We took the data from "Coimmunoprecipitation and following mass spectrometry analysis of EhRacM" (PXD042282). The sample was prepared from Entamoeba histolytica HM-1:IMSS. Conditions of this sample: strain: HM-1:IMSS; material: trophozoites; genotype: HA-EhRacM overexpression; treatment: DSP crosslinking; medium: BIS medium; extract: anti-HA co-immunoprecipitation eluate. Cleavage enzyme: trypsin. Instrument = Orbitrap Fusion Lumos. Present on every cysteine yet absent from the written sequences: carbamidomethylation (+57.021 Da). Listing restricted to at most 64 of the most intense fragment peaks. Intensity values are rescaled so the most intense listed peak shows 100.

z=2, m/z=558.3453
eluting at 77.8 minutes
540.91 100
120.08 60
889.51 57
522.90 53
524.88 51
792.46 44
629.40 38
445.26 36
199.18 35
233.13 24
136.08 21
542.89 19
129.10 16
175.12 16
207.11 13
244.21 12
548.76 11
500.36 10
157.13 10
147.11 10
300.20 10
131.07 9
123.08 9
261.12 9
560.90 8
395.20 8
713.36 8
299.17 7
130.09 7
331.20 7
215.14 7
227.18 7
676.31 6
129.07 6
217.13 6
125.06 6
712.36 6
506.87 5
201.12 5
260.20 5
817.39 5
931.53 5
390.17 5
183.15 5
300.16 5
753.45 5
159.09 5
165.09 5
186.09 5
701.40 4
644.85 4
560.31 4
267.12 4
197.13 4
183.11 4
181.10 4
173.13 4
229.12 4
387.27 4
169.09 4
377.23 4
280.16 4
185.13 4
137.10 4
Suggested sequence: LLPYELLVR, 99%
Theoretical neutral mass: 1114.6750 Da
Precursor error: +0.9 ppm
Share of listed intensity explained: 31%
Bond coverage: 6 of 8
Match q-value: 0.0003
Protein match: Serine/threonine-protein phosphatase 2A activator (EHI_098850, C4M878)
Species: Entamoeba histolytica
Precursor neutral mass: 1114.676 Da
Peak annotations:
mz,ion
175.12,y1
387.27,y3
500.36,y4
629.40,y5
792.46,y6
889.51,y7
445.26,y7++
227.18,b2
199.18,a2
390.17,int(PYE)
136.08,Imm-Y